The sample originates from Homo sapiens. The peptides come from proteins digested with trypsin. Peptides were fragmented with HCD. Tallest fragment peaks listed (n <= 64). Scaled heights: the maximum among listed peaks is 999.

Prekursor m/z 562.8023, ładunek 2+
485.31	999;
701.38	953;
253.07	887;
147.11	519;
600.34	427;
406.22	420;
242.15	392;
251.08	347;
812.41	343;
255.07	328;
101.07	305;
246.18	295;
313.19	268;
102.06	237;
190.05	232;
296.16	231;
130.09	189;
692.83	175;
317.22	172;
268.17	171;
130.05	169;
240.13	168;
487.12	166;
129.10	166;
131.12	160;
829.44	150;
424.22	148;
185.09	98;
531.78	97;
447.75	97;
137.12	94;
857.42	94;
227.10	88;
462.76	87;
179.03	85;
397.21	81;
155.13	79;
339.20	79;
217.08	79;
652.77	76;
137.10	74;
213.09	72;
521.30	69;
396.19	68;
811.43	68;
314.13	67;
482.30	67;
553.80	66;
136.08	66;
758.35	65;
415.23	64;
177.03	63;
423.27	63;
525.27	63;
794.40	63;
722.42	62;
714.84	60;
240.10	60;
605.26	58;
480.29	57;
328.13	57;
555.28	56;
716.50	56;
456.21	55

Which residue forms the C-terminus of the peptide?
The residue is lysine (K).

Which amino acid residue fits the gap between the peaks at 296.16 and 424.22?
The match is glutamine (Q): gap 128.06, residue mass 128.06.

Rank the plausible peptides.
[Gln->pyro-Glu]-QALQTDPAAVK
How sure: confident, 99%

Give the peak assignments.
101.07 imm. Q, 129.10 y1-H2O, 130.09 y1-NH3, 147.11 y1, 185.09 internal DP-CO, 213.09 internal DP, 217.08 internal TD, 240.13 internal PAA, 242.15 internal LQ, 246.18 y2, 268.17 a3, 296.16 b3, 313.19 internal ALQ, 314.13 internal TDP, 317.22 y3, 339.20 internal PAAV, 406.22 y8-H2O++, 415.23 y8++, 424.22 b4, 462.76 y9-H2O++, 485.31 y5, 525.27 b5, 553.80 p-H2O++, 600.34 y6, 701.38 y7, 811.43 y8-H2O, 812.41 y8-NH3, 829.44 y8

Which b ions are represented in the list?
b3, b4 and b5.

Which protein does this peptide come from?
Unconventional myosin-IXb (MYO9B, Q13459), residues 1748 to 1758.